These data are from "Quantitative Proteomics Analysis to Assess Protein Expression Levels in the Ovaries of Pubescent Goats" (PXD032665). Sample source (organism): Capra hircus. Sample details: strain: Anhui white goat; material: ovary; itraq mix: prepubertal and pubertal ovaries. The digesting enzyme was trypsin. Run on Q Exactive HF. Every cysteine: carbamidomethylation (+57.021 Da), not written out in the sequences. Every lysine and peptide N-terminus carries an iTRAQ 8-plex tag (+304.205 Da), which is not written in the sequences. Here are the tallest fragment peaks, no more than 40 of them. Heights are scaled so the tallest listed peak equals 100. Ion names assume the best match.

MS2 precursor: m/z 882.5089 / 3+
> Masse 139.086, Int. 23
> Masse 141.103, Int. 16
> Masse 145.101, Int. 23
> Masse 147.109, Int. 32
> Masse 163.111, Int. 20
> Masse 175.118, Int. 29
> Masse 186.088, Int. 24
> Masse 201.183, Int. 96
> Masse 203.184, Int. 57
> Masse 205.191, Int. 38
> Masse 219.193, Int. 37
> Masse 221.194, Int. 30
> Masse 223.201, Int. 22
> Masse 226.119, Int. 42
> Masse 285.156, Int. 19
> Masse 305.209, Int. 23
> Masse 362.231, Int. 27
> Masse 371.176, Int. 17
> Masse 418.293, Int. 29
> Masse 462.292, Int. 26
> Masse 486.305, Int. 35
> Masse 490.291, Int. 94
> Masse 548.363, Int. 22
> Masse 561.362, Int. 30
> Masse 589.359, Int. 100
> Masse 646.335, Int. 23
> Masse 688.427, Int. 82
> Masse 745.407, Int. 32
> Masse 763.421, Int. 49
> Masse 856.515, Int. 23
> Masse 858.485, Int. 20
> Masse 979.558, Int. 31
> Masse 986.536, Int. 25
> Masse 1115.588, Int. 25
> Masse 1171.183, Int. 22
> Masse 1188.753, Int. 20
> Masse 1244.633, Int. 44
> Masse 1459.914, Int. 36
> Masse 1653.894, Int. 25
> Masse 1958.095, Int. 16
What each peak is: [(175.118, "y(1) +R"), (486.305, "y(4) +PIT"), (646.335, "y(5) +C"), (745.407, "y(6) +V"), (858.485, "y(7) +L"), (986.536, "y(8) +Q"), (1115.588, "y(9) +E"), (1244.633, "y(10) +E"), (1958.095, "y(14)"), (979.558, "y(14)²⁺"), (362.231, "b(1) +G"), (490.291, "b(2) +Q"), (589.359, "b(3) +V"), (688.427, "b(4) +V"), (856.515, "b(6) +PA"), (462.292, "a(2)"), (561.362, "a(3)"), (371.176, "int. CPI"), (305.209, "cleaved tag")]
Assignment: GQVVPALKEEQLVCPITR
How sure: 0.99
Elemental formula: C103[13C]14H201N31[15N]2O33S | Precursor mass error: -5.6 ppm | Cleavages seen: 13 of 17 | Order not shown by the fragments: P5-A6, L7-K8, P15-T17